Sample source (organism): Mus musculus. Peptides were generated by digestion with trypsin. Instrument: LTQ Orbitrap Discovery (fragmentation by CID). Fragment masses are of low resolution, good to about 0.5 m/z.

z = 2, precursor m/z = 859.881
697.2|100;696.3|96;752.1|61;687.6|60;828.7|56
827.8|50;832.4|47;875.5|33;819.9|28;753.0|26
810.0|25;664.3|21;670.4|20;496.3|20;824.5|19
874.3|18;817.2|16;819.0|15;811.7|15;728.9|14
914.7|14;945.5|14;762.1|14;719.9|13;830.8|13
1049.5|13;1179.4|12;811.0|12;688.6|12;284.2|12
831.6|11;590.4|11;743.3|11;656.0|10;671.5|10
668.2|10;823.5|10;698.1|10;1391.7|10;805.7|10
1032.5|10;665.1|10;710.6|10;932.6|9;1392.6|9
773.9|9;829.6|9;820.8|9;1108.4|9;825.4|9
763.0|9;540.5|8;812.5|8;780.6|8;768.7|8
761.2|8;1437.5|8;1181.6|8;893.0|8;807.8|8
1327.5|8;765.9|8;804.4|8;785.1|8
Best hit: VVEPDM[Oxidation]SAGFC[Propionamide]PDHK
P(correct): 90%
Calculated monoisotopic mass: 1717.7440 Da
Intensity explained: 35%
Cleavages seen: 10 of 14
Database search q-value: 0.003
Protein match: Ryanodine receptor 2 (Ryr2, E9Q401)
Species: Mus musculus
Precursor neutral mass: 1717.747 Da
Order not shown by the fragments: P4-D5, P12-D13, H14-K15
Peak identities: y2 284.2, y4 496.3, b5 540.5, y10 2+ 590.4, y5 670.4, y5 13C 671.5, b6 or y12-H2O 2+ 687.6, y12 2+ 696.3, y13-H2O 2+ 752.1, y13 2+ 761.2, y6 817.2, y7 874.3, y8 945.5, y9 1032.5, b10 1049.5, y10 1179.4, y12 1391.7, y12 13C 1392.6